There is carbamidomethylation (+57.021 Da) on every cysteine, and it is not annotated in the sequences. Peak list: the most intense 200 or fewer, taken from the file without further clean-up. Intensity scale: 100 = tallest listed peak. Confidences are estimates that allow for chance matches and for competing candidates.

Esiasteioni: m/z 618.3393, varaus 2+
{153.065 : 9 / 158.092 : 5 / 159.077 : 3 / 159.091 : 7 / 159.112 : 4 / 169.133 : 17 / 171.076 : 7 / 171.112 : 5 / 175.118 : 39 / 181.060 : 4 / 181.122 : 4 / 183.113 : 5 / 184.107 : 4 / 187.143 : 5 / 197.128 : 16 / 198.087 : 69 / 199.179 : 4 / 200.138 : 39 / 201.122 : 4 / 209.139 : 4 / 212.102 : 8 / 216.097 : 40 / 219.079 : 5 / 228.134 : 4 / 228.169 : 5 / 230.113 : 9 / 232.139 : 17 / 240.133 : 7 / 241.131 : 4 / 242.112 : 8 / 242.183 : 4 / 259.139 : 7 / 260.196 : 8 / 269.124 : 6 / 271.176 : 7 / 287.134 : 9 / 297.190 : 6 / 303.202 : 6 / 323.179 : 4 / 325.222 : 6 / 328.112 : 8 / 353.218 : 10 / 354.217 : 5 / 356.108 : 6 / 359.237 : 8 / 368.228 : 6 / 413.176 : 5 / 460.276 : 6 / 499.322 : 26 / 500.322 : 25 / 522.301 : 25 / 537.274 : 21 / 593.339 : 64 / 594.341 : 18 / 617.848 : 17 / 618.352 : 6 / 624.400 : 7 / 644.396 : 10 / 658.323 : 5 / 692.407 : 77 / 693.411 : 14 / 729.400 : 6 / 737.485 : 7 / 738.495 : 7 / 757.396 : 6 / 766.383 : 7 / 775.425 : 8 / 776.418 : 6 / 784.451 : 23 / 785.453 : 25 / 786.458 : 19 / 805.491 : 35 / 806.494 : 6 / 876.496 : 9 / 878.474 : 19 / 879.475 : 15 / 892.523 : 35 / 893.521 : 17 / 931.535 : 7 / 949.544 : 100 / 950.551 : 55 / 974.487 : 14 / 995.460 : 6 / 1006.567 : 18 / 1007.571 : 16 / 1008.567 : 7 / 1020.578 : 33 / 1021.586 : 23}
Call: GSAAGSLVAYALR (prob. 99%)
Elemental formula: C54H90N16O17
Calculated monoisotopic mass: 1234.6670 Da
Precursor mass error: -2.4 ppm
Intensity explained: 56%
Bonds covered: 9 of 12
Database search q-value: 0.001
Observed mass: 1234.664 Da
Peak annotations:
158.092,y1-NH3
159.077,internal SA
171.112,internal VA
175.118,y1
183.113,internal SL-H2O
198.087,b3-H2O
201.122,internal SL
212.102,internal SAA-H2O
216.097,b3
230.113,internal SAA
259.139,a4
269.124,b4-H2O
271.176,y2-NH3
287.134,b4
359.237,y3
413.176,b6-H2O
522.301,y4
593.339,y5
594.341,y5 13C
692.407,y6
693.411,y6 13C
805.491,y7
806.494,y7 13C
892.523,y8
893.521,y8 13C
931.535,y9-H2O
949.544,y9
950.551,y9 13C
1020.578,y10
1021.586,y10 13C

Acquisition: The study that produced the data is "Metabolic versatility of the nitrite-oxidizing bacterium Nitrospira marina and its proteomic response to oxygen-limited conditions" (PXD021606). Derived from Nitrospira marina Nb-295. Experimental condition: strain: Nb-295; material: cells. Enzyme used for proteolysis: trypsin. Acquired on Q Exactive.